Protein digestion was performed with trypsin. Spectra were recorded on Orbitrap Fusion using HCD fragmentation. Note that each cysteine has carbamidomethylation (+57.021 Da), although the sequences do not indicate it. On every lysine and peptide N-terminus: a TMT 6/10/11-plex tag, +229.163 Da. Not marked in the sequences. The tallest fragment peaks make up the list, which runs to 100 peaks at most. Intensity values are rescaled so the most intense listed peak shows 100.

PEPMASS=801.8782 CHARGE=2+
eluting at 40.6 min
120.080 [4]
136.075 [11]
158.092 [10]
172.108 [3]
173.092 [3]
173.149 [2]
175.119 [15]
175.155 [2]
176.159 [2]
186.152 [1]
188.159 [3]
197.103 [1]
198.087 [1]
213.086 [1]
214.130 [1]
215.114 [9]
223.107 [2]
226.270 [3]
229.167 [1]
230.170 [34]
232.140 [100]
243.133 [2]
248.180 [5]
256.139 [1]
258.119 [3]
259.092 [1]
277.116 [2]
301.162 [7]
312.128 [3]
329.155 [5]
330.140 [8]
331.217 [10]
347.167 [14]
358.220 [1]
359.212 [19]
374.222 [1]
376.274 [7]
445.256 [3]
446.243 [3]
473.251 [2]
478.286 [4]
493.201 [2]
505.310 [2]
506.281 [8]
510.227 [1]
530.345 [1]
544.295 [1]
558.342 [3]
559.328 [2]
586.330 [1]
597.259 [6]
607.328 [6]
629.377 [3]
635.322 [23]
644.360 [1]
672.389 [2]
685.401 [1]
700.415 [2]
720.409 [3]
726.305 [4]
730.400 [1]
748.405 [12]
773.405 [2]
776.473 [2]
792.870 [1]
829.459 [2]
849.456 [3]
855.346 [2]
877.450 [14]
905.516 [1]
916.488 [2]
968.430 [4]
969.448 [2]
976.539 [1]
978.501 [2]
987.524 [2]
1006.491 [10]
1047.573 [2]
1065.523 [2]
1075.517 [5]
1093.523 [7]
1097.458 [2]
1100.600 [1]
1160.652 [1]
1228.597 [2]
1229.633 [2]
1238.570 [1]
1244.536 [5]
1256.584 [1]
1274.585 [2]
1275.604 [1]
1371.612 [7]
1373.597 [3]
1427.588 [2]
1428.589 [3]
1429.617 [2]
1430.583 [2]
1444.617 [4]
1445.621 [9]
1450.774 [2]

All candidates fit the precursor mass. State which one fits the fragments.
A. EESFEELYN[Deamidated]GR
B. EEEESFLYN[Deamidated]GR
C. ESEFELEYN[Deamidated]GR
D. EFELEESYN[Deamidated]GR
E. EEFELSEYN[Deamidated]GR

It's D: EFELEESYN[Deamidated]GR. Series b and y, matched ions: 9 for A, 9 for B, 10 for C, 18 for D and 13 for E.

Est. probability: 0.99
Identified fragments: 120.08 is Imm-F; 136.08 is Imm-Y; 158.09 is y(1)-17; 175.12 is y(1); 214.13 is y(2)-18; 215.11 is y(2)-17; 230.17 is intact tag; 232.14 is y(2); 243.13 is int. EL; 259.09 is int. EE; 277.12 is int. FE; 329.16 is y(3)-18; 330.14 is y(3)-17; 331.22 is a(1); 347.17 is y(3); 359.21 is b(1); 478.29 is a(2); 493.20 is y(4)-17; 506.28 is b(2); 510.23 is y(4); 597.26 is y(5); 607.33 is a(3); 635.32 is b(3); 720.41 is a(4); 726.31 is y(6); 730.40 is b(4)-18; 748.41 is b(4); 792.87 is parent-18^2; 849.46 is a(5); 855.35 is y(7); 877.45 is b(5); 968.43 is y(8); 978.50 is a(6); 1006.49 is b(6); 1065.52 is a(7); 1075.52 is b(7)-18; 1093.52 is b(7); 1228.60 is a(8); 1238.57 is b(8)-18; 1244.54 is y(10); 1256.58 is b(8); 1371.61 is b(9)